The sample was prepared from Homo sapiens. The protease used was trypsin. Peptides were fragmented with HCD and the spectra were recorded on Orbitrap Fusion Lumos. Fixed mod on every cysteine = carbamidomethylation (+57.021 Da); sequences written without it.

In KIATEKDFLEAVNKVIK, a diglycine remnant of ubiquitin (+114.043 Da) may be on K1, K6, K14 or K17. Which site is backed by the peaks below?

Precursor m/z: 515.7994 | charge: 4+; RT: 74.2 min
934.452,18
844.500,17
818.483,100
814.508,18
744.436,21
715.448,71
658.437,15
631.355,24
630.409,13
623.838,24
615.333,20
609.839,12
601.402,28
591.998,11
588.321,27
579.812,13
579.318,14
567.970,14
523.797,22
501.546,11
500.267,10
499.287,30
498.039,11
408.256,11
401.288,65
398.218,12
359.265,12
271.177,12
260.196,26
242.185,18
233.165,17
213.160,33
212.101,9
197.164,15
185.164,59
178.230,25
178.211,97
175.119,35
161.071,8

The signal assigned to y2 at 260.196, y3 at 359.265 and b14 3+ at 567.970 is compatible with K14 and not with K17. Compatible with b10 2+ at 588.321, b11 2+ at 623.838 and y5 at 715.448: K14. Not compatible: K6. A fit to b10 2+ at 588.321, b11 2+ at 623.838 and y5 at 715.448 is obtained with K14 and not with K1. KIATEKDFLEAVNK(gg)VIK, modified at K14.

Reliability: confident
What each peak is:
715.448	y5
499.287	y8-NH3 2+
601.402	y4
588.321	b10 2+
260.196	y2
623.838	b11 2+
523.797	b9 2+
615.333	b11-NH3 2+
242.185	b2
814.508	y6
579.318	b10-H2O 2+
567.970	b14 3+
579.812	b10-NH3 2+
359.265	y3